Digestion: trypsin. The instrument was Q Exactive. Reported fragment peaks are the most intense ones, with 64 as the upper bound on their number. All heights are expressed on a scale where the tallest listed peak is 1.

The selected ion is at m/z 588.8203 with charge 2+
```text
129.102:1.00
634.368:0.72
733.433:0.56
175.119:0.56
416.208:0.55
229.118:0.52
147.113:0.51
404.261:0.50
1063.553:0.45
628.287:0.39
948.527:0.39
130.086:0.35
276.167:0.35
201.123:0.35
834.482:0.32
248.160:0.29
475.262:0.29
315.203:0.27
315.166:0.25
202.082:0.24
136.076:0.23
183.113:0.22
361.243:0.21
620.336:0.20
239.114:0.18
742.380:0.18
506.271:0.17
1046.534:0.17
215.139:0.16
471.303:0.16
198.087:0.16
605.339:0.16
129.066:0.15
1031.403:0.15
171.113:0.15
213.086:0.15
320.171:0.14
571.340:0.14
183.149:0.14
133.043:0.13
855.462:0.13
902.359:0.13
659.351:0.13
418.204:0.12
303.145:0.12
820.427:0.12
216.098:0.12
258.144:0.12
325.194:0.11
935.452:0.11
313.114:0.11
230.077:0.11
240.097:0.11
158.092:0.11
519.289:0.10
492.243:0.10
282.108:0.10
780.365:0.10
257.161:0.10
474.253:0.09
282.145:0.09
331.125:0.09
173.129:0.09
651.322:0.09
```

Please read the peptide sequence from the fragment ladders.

Precursor at m/z 588.8203 and 2+, hence neutral mass 1175.626 Da.

y series, C-terminal residue first, counted from water plus a proton (19.018):
y1 147.113: +128.095 = K
y3 315.203: +168.090 = a gap that could be A + P
y4 471.303: +156.100 = R
y5 634.368: +163.065 = Y
y6 733.433: +99.065 = V
y7 834.482: +101.049 = T
y8 948.527: +114.045 = N
y9 1063.553: +115.026 = D
Remainder from the last y ion to MH+: 113.08 = L/I

Result: LDNTVYR[168.090 Da]K, incomplete where a mass is shown. Leu and Ile weigh the same, so both are written L.

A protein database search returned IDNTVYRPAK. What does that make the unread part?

Gap 168.090 -> PA (168.090)
Peptide mass: 1175.630 Da (calculated).

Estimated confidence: 0.99
Peak identities: 129.102 is y1-H2O | 130.086 is y1-NH3 | 136.076 is Y immonium | 147.113 is y1 | 201.123 is a2 | 229.118 is b2 | 313.114 is DNT-H2O internal | 315.166 is a3 | 315.203 is y3 | 331.125 is DNT internal | 471.303 is y4 | 634.368 is y5 | 733.433 is y6 | 834.482 is y7 | 948.527 is y8 | 1046.534 is y9-NH3 | 1063.553 is y9
Likely co-fragmented peptide: RVC(cam)PDC(cam)GGELTDTRK, charge 3, m/z 588.61; its peaks: 404.261 is y3 | 416.208 is b3 | 519.289 is y4 | 620.336 is y5 | 628.287 is b5 | 902.359 is b8 | 1031.403 is b9